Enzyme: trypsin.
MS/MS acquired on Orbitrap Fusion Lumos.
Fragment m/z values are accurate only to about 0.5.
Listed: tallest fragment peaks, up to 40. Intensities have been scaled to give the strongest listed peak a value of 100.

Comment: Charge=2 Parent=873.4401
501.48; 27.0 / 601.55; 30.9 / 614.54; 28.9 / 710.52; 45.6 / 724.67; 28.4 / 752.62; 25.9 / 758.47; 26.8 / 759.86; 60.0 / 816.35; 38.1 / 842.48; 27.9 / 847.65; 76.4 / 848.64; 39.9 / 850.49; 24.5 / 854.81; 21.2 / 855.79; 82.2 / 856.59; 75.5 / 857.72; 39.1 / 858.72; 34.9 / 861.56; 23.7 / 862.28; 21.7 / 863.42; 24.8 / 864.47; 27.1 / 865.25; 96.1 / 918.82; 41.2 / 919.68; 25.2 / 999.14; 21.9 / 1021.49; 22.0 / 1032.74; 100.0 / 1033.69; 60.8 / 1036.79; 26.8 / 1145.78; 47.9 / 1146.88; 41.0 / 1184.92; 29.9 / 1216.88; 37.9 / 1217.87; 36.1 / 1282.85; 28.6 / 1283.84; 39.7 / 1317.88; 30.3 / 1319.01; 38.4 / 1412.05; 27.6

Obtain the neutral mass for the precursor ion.
It is 1744.866 Da, since (m/z − 1.00728) × 2 gives that value.

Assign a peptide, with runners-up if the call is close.
DIAETALNAHFVETSK
Confidence: very high, 99%

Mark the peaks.
710.52 [y(6)]; 847.65 [y(7)]; 918.82 [y(8)]; 1032.74 [y(9)]; 1145.78 [y(10)]; 1216.88 [y(11)]; 1317.88 [y(12)]; 759.86 [y(14)(2+)]; 816.35 [y(15)(2+)]; 601.55 [b(6)]; 1036.79 [b(10)]; 1282.85 [b(12)]; 864.47 [p-18(2+)]; 848.64 [y(7) 13C]; 919.68 [y(8) 13C]; 1033.69 [y(9) 13C]; 1146.88 [y(10) 13C]; 1217.87 [y(11) 13C]

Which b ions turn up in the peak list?
b6, b10 and b12.